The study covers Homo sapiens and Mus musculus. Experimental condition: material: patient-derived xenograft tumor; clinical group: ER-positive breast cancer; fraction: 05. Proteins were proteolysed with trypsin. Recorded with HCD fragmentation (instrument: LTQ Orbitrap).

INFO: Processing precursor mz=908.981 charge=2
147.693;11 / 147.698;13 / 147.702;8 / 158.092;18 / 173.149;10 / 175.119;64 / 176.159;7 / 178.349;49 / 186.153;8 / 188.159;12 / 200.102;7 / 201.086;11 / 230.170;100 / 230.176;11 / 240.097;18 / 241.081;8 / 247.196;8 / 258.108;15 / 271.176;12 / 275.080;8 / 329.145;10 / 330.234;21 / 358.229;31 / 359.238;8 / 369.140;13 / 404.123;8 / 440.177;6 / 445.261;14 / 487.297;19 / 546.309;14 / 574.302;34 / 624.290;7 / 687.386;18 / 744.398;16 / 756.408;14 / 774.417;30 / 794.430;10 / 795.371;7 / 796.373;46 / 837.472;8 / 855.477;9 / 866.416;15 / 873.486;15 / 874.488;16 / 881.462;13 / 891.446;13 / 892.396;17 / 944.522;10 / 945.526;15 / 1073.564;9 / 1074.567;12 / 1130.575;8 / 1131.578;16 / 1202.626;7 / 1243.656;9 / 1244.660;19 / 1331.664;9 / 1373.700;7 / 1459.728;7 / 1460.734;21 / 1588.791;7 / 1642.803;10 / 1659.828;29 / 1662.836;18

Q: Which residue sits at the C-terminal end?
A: It is arginine (R).

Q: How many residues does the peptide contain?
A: Residue count: 14.

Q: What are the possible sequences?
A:
1) (+229.16)-QSELSVAEQEQALR - firm

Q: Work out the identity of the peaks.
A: y1-NH3 at 158.092, y1 at 175.119, whole tag at 230.170, y2-NH3 at 271.176, internal AEQ at 329.145, a1 at 330.234, b1 at 358.229, y3 at 359.238, b2 at 445.261, y4 at 487.297, a3 at 546.309, b3 at 574.302, b4 at 687.386, y6 at 744.398, b5-H2O at 756.408, b5 at 774.417, b6-H2O at 855.477, b6 at 873.486, b6 13C at 874.488, b7 at 944.522, b8 at 1073.564, y10 at 1130.575, y11 at 1243.656, y13 at 1459.728

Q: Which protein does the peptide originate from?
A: Coiled-coil domain-containing protein 22 (Ccdc22, Q9JIG7, Mus musculus), residues 371 to 384.

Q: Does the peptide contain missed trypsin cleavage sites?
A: There are none.

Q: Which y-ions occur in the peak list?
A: y1, y3, y4, y6, y10, y11 and y13.